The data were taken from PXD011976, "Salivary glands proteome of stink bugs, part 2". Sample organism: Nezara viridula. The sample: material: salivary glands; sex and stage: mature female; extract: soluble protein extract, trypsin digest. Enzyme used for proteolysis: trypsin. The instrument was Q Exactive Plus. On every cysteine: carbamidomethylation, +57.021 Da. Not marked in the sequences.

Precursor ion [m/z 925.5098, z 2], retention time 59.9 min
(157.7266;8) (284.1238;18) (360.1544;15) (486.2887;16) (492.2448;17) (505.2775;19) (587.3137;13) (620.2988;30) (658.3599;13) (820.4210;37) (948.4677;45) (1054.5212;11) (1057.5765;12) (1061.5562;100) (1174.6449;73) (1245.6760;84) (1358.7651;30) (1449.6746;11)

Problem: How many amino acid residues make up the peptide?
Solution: It contains 17 residues.

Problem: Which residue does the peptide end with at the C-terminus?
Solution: R (arginine).

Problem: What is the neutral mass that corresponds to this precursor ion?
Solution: 1849.005 Da. Working: subtract the proton mass 1.00728 from the m/z, then multiply by 2.

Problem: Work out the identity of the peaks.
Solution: y4 = 505.2775; y5 = 620.2988; y7 = 820.4210; y8 = 948.4677; y9 = 1061.5562; y10 = 1174.6449; y11 = 1245.6760; y12 = 1358.7651; b5 = 492.2448; b6-18 = 587.3137; b7-18 = 658.3599

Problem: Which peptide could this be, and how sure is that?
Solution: TATFAIAILQSLDTQTR
Probability: 90%

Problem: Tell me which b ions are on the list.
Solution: b5.